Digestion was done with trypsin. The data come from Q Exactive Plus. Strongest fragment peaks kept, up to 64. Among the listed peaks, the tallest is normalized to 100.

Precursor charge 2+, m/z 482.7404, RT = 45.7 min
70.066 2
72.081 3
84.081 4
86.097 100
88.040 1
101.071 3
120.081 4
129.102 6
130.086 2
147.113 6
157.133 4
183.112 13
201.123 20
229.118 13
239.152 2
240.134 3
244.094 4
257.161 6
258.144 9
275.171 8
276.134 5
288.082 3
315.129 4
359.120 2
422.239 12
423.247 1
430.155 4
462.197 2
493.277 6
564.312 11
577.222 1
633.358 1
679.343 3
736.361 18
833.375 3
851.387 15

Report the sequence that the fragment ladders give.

The uncharged mass of the precursor at m/z 482.7404 (2+) is 963.466 Da.

y series, read from the C-terminus, beginning at water plus a proton (19.018):
y1 147.113: +128.095 = K
y2 275.171: +128.058 = Q
y3 422.239: +147.068 = F
y4 493.277: +71.038 = A
y5 564.312: +71.035 = A
y6 679.343: +115.031 = D
y7 736.361: +57.018 = G
y8 851.387: +115.026 = D
Delta (MH+ - last y): 113.09 = L/I

The spectrum matches LDGDAAFQK, whose calculated mass is 963.466 Da. The mass differences alone cannot distinguish L from I.

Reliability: firm, 99%
Marked peaks:
84.08  immonium K-NH3
86.10  immonium L/I
88.04  immonium D
101.07  immonium Q
120.08  immonium F
129.10  y1-H2O
130.09  y1-NH3
147.11  y1
201.12  a2
229.12  b2
244.09  int. GDA
257.16  y2-H2O
258.14  a3
275.17  y2
276.13  int. FQ
288.08  int. DGD
315.13  int. GDAA
359.12  int. DGDA
422.24  y3
493.28  y4
564.31  y5
679.34  y6
736.36  y7
833.38  y8-H2O
851.39  y8